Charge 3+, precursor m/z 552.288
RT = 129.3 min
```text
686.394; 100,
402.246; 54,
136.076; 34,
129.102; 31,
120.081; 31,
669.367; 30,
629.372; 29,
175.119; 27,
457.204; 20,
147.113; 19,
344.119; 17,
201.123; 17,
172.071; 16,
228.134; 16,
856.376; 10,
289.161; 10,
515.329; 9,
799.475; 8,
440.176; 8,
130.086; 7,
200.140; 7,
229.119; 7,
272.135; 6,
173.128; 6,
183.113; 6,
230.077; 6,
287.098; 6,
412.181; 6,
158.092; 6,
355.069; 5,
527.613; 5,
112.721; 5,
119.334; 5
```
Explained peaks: 158.092 y1-NH3; 172.071 int GN; 175.119 y1; 200.140 a2; 201.123 int DL-CO; 228.134 b2; 229.119 int DL; 230.077 int ND; 272.135 y2-NH3; 287.098 int GND; 289.161 y2; 344.119 int NND; 402.246 y3; 440.176 b4-NH3; 457.204 b4; 515.329 y4; 629.372 y5; 669.367 y6-NH3; 686.394 y6; 799.475 y7; 856.376 b8
Candidate: INNDLGNDLGNLLNR
How sure: secure
Alternative assignments: none in contention
Mods: none | Elemental formula: C68H115N23O25 | Theoretical neutral mass: 1653.8434 Da | Share of listed intensity explained: 72% | Bonds covered: 9 of 14 | From protein: Methionine--tRNA ligase (metG, B9L5J8) | Residues: 350-364

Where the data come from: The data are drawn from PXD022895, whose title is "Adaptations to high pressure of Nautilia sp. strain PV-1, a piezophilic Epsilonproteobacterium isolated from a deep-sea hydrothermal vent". The sample was taken from Nautilia sp. PV-1. The sample: strain: PV-1; material: cells; genome: NZ_CP026530. Proteins were proteolysed with trypsin. The instrument in this experiment was Q Exactive HF.